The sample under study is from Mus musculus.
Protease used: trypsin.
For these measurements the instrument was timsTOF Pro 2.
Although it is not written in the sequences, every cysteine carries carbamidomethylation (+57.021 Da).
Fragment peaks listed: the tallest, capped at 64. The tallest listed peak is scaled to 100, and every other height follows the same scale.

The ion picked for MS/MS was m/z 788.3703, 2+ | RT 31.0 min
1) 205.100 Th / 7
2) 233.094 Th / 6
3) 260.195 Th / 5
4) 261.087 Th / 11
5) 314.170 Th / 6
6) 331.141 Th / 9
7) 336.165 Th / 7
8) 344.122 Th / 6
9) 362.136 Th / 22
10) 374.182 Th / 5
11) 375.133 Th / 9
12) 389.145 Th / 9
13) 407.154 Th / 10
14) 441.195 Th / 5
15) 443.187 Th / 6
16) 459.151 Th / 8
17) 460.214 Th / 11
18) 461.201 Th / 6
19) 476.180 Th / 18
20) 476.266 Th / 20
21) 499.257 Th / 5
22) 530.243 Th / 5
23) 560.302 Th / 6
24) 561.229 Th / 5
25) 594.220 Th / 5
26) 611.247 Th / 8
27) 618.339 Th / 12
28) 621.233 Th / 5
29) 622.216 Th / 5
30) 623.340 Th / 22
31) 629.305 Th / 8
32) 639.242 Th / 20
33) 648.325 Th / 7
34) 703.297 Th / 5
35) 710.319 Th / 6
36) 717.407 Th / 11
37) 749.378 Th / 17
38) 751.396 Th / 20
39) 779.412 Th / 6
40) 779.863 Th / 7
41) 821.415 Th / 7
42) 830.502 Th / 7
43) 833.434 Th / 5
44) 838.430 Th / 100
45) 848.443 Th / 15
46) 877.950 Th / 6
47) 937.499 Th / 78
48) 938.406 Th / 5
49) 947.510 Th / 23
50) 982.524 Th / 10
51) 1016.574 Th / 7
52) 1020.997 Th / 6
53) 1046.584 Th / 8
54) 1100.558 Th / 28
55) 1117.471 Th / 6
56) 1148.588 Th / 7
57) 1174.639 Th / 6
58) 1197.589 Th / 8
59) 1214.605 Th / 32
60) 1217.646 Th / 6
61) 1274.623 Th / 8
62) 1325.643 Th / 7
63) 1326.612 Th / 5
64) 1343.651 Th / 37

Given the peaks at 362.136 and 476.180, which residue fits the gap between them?
The spacing comes out at 114.044. That corresponds to asparagine (N), residue mass 114.043.

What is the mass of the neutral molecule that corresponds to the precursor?
Using (m/z − 1.00728) × 2, the mass is 1574.726 Da.

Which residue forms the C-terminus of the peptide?
Lysine (K).

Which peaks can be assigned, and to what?
205.100 a2, 233.094 b2, 260.195 y2, 344.122 b3-H2O, 362.136 b3, 375.133 MEN internal, 389.145 ENY-H2O internal, 407.154 ENY internal, 459.151 b4-NH3, 476.180 b4, 476.266 y4, 611.247 a5, 621.233 b5-H2O, 622.216 b5-NH3, 623.340 y5, 639.242 b5, 751.396 y6, 779.863 precursor-NH3^2, 821.415 y7-NH3, 838.430 y7, 937.499 y8, 1100.558 y9, 1197.589 y10-NH3, 1214.605 y10, 1325.643 y11-H2O, 1326.612 y11-NH3, 1343.651 y11

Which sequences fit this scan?
- TMENYVSQFSEIK [99%]
Probably co-isolated: AMGAAQVVVTDLSASR (2+), giving 331.141 b4, 629.305 b7, 648.325 y6, 749.378 y7, 848.443 y8, 947.510 y9, 1046.584 y10, 1174.639 y11